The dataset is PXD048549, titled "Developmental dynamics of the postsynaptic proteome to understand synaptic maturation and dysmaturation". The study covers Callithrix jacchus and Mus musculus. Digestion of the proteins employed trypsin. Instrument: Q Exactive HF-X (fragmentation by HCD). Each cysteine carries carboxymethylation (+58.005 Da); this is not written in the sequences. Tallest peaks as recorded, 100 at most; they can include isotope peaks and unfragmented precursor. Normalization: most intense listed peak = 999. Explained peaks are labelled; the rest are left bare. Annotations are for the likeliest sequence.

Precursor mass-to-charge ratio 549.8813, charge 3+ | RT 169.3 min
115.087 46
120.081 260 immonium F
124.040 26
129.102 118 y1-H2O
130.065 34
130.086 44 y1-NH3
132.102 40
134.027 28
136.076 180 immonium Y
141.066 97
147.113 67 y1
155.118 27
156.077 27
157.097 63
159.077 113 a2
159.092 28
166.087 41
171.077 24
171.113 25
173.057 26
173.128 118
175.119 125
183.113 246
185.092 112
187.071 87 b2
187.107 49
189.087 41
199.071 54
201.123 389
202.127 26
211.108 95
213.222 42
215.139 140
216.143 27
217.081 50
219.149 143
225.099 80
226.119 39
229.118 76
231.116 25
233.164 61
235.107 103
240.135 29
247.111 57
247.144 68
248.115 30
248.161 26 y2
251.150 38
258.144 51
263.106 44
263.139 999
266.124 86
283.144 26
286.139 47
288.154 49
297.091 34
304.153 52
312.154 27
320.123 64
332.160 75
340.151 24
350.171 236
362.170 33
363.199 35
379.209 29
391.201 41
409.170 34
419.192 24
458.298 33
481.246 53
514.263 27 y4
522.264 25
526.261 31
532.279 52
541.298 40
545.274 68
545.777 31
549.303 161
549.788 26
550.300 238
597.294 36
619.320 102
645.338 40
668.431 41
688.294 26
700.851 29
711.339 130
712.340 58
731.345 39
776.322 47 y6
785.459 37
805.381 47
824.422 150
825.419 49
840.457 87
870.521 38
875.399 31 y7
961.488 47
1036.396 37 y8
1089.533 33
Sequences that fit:
1) GEDFYCVTCHETK (prob. 90%)
Modified residues: only the fixed ones
Monoisotopic mass: 1646.6229 Da
Precursor error: -0.5 ppm
Intensity explained: 14%
Backbone bonds with an ion: 7 of 12
Looks chimeric with: EVESIGAHLNAYSTR (3+, m/z 549.61): 175.119 [y1], 229.118 [b2], 363.199 [y3], 526.261 [y4], 711.339 [y6], 824.422 [y7], 961.488 [y8]